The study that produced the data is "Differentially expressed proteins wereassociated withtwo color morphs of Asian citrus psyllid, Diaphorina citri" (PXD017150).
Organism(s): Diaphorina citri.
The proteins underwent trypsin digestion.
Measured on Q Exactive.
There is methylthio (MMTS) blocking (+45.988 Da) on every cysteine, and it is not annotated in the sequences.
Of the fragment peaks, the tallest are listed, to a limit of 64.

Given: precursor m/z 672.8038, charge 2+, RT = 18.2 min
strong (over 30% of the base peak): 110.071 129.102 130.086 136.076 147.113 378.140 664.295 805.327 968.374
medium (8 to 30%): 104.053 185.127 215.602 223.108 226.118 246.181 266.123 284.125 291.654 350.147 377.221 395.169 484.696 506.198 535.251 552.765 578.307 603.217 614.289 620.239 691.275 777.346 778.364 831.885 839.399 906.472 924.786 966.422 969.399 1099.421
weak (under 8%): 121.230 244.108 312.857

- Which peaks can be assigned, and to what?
  147.113 y1, 246.181 y2, 377.221 y3, 839.399 y7, 552.765 y9++, 378.140 b3, 506.198 b4, 620.239 b5, 691.275 b6, 805.327 b7, 968.374 b8, 484.696 b8++, 1099.421 b9, 129.102 y1-H2O, 130.086 y1-NH3, 603.217 b5-NH3, 350.147 a3, 664.295 precursor-NH3++, 266.123 int. HQ, 395.169 int. EHQ, 104.053 M immonium, 110.071 H immonium, 136.076 Y immonium

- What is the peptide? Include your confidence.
  [-17.0265]-QEHQNANYMVK 99%

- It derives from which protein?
  non-specific serine/threonine protein kinase (LOC103509632, A0A1S3D1R4), residues 700 to 710.

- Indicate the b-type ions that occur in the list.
  b3, b4, b5, b6, b7, b8 and b9.

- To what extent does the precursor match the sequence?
  Using the theoretical m/z of 672.8037, one obtains an error of +0.2 ppm.